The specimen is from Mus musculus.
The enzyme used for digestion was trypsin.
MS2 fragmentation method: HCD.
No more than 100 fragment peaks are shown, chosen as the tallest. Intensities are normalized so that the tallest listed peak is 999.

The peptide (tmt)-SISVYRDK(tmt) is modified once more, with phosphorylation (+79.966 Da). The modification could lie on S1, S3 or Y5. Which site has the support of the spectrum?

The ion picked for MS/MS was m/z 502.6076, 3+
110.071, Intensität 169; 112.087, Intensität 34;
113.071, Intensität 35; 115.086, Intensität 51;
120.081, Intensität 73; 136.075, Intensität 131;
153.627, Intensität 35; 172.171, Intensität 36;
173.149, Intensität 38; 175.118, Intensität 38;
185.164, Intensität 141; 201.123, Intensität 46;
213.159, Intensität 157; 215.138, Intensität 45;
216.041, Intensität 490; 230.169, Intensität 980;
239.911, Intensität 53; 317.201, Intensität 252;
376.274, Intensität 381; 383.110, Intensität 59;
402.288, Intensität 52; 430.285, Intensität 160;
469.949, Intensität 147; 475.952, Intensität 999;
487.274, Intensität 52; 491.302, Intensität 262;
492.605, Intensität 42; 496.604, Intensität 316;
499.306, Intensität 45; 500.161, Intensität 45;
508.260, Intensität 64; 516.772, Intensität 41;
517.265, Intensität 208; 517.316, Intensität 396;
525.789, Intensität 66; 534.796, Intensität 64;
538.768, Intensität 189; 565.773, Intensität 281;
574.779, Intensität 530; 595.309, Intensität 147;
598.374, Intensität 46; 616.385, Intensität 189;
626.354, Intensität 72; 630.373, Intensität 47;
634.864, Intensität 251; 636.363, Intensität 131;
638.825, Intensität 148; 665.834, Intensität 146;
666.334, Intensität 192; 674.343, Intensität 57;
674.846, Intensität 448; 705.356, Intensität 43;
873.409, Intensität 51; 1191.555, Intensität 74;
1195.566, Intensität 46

It is Y5, and not S3, that fits b3 at 517.316 and b4 at 616.385. Judged by b1 at 317.201, b3 at 517.316 and y6(2+) at 538.768, the fit is to Y5 and not to S1. It sits on Y5: (tmt)-SISVY(ph)RDK(tmt).

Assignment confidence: 99%
Annotated peaks:
- 112.087: immonium R-NH3
- 136.075: immonium Y
- 216.041: immonium Y(ph)
- 230.169: tag ion
- 317.201: b1
- 376.274: y1
- 402.288: a2
- 430.285: b2
- 469.949: precursor-H3PO4(3+)
- 491.302: y2
- 496.604: precursor-H2O(3+)
- 499.306: b3-H2O
- 508.260: b6(2+)
- 517.316: b3
- 538.768: y6(2+)
- 565.773: b7(2+)
- 595.309: y7(2+)
- 598.374: b4-H2O
- 616.385: b4
- 630.373: y3-NH3
- 873.409: y4-NH3